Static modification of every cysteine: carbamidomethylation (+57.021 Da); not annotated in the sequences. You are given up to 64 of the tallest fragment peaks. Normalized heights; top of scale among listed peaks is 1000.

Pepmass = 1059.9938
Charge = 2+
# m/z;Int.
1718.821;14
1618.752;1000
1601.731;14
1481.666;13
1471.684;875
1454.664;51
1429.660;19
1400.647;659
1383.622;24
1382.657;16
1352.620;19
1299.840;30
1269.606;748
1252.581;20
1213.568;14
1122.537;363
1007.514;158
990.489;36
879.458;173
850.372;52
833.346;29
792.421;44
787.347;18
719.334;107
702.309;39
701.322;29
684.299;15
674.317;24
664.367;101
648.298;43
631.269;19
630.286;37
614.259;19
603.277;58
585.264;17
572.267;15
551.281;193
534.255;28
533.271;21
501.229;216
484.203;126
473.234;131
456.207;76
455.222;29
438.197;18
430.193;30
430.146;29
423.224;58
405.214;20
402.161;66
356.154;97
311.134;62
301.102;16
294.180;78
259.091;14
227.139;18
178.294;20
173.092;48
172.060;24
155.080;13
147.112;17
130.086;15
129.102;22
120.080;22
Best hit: ATS(+27.99)NVFAMFDQSQIQEFK, probable
Modifications: formylation on S3; Bond coverage: 15 of 17; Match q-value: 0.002
Labelled peaks: 120.080 Imm-F | 129.102 y1-H2O | 130.086 y1-NH3 | 147.112 y1 | 155.080 b2-H2O | 173.092 b2 | 294.180 y2 | 402.161 b4 | 405.214 y3-H2O | 423.224 y3 | 430.193 internal TS(+27.99)NV | 473.234 a5 | 484.203 b5-NH3 | 501.229 b5 | 533.271 y4-H2O | 534.255 y4-NH3 | 551.281 y4 | 630.286 b6-H2O | 631.269 b6-NH3 | 648.298 b6 | 664.367 y5 | 701.322 b7-H2O | 702.309 b7-NH3 | 719.334 b7 | 792.421 y6 | 833.346 b8-NH3 | 850.372 b8 | 879.458 y7 | 990.489 y8-NH3 | 1007.514 y8 | 1122.537 y9 | 1252.581 y10-NH3 | 1269.606 y10 | 1383.622 y11-NH3 | 1400.647 y11 | 1454.664 y12-NH3 | 1471.684 y12 | 1601.731 y13-NH3 | 1618.752 y13

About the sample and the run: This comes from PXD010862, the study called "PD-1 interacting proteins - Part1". Material from Mus musculus was analysed. Recorded for this sample: material: CD4+ effector T cells; extract: Strep-Tactin affinity purification of PD-1 complexes. Peptides were generated by digestion with trypsin. The peptides were measured on Orbitrap Fusion Lumos. Fragment peaks have been charge-reduced to 1+ wherever their charge could be determined.